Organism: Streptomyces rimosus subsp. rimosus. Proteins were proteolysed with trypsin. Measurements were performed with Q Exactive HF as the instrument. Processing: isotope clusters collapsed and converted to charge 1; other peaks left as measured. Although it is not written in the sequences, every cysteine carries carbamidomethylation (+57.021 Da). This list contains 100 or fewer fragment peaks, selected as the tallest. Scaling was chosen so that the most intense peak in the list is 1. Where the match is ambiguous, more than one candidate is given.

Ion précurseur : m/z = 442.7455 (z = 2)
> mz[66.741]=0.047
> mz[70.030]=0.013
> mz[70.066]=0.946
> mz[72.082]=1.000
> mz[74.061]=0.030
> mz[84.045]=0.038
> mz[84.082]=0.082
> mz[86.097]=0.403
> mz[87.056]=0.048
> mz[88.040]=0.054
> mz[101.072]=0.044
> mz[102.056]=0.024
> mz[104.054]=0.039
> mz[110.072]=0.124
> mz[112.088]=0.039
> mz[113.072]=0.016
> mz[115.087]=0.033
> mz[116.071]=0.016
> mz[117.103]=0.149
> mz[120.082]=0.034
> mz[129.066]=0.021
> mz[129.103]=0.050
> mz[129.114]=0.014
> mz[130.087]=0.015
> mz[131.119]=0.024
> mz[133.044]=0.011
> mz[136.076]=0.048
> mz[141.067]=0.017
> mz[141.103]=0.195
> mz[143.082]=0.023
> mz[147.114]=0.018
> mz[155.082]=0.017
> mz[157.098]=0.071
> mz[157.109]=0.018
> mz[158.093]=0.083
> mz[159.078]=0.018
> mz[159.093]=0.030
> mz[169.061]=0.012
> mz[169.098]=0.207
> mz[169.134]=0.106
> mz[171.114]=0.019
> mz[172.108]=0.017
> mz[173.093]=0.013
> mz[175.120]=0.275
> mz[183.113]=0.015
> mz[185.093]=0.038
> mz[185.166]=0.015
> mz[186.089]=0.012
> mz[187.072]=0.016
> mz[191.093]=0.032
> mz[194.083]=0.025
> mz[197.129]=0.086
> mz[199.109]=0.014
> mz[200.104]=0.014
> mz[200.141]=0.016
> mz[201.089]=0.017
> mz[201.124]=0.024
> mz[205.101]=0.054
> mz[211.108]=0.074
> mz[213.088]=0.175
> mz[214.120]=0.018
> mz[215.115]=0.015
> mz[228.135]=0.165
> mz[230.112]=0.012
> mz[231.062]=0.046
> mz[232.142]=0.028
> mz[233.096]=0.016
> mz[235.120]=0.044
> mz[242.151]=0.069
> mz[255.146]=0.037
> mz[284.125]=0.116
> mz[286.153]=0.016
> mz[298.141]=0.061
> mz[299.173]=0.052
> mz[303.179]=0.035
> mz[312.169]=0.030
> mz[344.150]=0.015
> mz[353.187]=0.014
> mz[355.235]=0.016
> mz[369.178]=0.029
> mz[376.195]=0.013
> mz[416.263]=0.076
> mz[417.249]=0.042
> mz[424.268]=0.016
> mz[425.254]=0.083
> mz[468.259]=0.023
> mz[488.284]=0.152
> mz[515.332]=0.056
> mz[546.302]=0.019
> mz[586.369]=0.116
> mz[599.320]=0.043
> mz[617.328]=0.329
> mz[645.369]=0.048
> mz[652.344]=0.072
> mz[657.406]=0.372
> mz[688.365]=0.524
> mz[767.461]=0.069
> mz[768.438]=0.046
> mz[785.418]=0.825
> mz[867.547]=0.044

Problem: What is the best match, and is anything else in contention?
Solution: VPAEALER
ID confidence: almost certain

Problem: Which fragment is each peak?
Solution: V immonium at 72.082 | P immonium at 70.066 | y7 at 785.418 | y6 at 688.365 | L/I immonium at 86.097 | y5 at 617.328 | y1 at 175.120 | int. PA at 169.098 | int. PA-CO at 141.103 | y4 at 488.284 | a2 at 169.134 | b2 at 197.129 | y1-NH3 at 158.093 | int. PAE at 298.141 | y5-H2O at 599.320 | y3 at 417.249 | R-NH3 immonium at 112.088 | E-H2O immonium at 84.045 | int. PAEA at 369.178 | E immonium at 102.056 | y1-H2O at 157.109 | int. AE at 201.089 | y2-H2O at 286.153 | R immonium at 129.114 | int. AE-CO at 173.093

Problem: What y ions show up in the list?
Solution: y1, y3, y4, y5, y6 and y7.